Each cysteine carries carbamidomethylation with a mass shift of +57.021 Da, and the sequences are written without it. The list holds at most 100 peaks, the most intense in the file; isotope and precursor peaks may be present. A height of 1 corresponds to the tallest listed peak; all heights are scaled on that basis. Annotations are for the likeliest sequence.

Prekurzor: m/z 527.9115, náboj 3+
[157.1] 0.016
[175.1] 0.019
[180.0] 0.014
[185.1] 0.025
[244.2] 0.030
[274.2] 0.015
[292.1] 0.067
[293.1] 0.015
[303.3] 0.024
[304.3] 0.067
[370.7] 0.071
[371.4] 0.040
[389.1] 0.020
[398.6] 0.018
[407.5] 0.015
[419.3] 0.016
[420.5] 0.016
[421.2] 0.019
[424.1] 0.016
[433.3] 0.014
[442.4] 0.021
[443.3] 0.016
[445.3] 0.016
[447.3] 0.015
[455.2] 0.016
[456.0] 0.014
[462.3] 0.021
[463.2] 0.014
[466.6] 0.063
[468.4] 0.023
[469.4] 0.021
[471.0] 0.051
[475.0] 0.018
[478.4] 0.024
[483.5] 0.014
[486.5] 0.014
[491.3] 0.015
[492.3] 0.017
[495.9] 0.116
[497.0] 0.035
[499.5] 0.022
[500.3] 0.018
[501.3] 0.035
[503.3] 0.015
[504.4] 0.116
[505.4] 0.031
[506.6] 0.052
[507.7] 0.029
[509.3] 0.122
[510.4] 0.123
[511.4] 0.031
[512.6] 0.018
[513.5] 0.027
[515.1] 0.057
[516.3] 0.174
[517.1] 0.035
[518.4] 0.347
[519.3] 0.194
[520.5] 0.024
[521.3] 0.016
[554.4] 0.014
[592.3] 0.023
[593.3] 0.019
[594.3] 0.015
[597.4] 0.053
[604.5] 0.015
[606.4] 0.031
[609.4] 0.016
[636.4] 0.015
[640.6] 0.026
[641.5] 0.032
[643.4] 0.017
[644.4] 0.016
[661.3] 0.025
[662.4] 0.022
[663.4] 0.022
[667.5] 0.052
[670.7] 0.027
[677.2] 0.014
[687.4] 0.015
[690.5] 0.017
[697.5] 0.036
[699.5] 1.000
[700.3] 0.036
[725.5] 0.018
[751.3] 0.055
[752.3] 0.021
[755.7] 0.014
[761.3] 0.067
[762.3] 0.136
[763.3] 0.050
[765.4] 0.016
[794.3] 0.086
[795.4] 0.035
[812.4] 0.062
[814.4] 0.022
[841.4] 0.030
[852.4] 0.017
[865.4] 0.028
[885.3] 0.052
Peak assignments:
303.3 → y2 +KR
468.4 → y7++
597.4 → y9++ +EE
699.5 → y11++ +GM(+15.99)
504.4 → y12+++ +L
185.1 → b2 +AL
389.1 → b4 +GM(+15.99)
518.4 → b5 +E
Rank 1: ALGM(+15.99)EEYQEPDKR
Match confidence: confident, 99%
Other candidates: n/a
Monoisotopic mass: 1580.7141 Da
Intensity explained: 33%
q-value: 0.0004
Residues whose order the peaks leave open: G3-M4, Y7-D11, K12-R13

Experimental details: This sample is of Magallana gigas origin. Protein cleavage by trypsin. Fragment tolerance: 0.5 m/z.